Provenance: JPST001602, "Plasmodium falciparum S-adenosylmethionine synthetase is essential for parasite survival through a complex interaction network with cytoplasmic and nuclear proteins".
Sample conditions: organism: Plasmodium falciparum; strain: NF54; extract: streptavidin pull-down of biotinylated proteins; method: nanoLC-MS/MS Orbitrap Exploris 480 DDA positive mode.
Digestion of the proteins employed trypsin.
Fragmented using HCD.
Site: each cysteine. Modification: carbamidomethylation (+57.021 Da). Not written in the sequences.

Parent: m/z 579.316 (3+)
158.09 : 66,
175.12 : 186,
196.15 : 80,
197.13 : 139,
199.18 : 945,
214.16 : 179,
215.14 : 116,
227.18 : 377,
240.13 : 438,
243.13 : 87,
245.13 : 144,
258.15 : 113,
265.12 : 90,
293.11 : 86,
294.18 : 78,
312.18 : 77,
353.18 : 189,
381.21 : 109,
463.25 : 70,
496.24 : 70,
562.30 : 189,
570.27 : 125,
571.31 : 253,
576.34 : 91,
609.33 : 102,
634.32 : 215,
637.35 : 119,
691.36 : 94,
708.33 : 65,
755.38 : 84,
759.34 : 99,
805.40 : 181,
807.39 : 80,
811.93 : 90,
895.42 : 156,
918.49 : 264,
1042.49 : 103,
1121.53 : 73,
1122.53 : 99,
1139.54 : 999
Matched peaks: 1139.54 (y(10)+) | 199.18 (a(2)+) | 240.13 (internal-EK-H2O) | 227.18 (b(2)+) | 634.32 (y(11)++) | 895.42 (y(8)+) | 245.13 (internal-PF) | 570.27 (y(10)++) | 215.14 (internal-LE-CO) | 258.15 (internal-EK) | 381.21 (y(3)+) | 1042.49 (y(9)+) | 609.33 (y(5)+) | 1122.53 (y(10)-H2O+ 13C) | 811.93 (y(14)++) | 243.13 (internal-LE) | 755.38 (y(13)++) | 294.18 (y(2)+) | 1121.53 (y(10)-H2O+) | 496.24 (y(4)+)
Peptide candidates:
1. ILLEKPFGNDLDSFK, probability 0.99
Modifications: none
Formula: C81H126N18O24
Theoretical neutral mass: 1734.9192 Da
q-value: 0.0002